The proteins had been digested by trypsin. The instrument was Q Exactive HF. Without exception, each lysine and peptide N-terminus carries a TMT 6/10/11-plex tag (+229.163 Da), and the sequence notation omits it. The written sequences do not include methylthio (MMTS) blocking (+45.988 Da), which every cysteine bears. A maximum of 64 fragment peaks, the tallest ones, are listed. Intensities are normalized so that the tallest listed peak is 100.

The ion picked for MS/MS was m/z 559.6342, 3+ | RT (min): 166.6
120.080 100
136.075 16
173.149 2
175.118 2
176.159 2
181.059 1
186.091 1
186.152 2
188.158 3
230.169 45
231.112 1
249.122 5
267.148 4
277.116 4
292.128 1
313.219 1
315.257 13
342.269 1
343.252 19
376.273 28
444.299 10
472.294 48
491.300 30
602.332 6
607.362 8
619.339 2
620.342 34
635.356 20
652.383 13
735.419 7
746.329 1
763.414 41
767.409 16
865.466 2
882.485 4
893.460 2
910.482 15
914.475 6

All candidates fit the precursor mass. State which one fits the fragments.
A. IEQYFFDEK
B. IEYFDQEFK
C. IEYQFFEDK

Option C: IEYQFFEDK. Count the b and y ions that match: 8 for A, 5 for B and 10 for C.

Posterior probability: 0.99
Peaks accounted for: 376.273 (y1) | 491.300 (y2) | 620.342 (y3) | 767.409 (y4) | 914.475 (y5) | 343.252 (b1) | 472.294 (b2) | 635.356 (b3) | 763.414 (b4) | 910.482 (b5) | 602.332 (y3-H2O) | 893.460 (b5-NH3) | 315.257 (a1) | 444.299 (a2) | 607.362 (a3) | 735.419 (a4) | 882.485 (a5) | 249.122 (int FE-CO) | 277.116 (int FE) | 292.128 (int YQ) | 120.080 (imm F) | 136.075 (imm Y) | 230.169 (whole tag)